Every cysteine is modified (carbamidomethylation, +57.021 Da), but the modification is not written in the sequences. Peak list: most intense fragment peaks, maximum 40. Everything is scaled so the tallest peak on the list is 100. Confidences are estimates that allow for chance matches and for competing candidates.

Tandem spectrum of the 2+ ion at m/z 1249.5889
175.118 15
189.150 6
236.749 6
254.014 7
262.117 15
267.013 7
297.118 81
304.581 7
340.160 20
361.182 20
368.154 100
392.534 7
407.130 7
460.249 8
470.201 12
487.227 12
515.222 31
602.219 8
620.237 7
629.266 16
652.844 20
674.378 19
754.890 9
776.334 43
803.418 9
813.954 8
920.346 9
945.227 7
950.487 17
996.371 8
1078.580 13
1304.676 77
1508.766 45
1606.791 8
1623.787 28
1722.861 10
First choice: [-17.0265]-QANAFNFVDGFPEKFETLVGER (99%)
Chemical formula: C115H164N28O35; Calculated monoisotopic mass: 2497.1914 Da; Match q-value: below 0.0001; Protein match: ABC transporter related (Fjoh_2815, A5FG40); Taxon: Flavobacterium johnsoniae; Precursor neutral mass: 2497.163 Da; Residues the ladder does not order: Q1-N3, G10-F11, P12-E13, T17-L18, G20-E21
Fragment matches:
m/z 175.118: y1
m/z 262.117: FN internal
m/z 297.118: b3
m/z 340.160: a4
m/z 361.182: y3
m/z 368.154: b4
m/z 460.249: y4
m/z 487.227: a5
m/z 515.222: b5
m/z 629.266: b6
m/z 652.844: y11²⁺
m/z 674.378: y6
m/z 754.890: y13²⁺
m/z 776.334: b7
m/z 803.418: y7
m/z 950.487: y8
m/z 1078.580: y9
m/z 1304.676: y11
m/z 1508.766: y13
m/z 1623.787: y14
m/z 1722.861: y15

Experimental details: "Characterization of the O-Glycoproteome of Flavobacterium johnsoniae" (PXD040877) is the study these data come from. Sample: Flavobacterium johnsoniae UW101. Conditions of this sample: strain: UW101; material: soluble fraction; extract: SDS-PAGE gel bands, trypsin digest. The enzyme used for digestion was trypsin. The spectra were recorded on Orbitrap Fusion Lumos.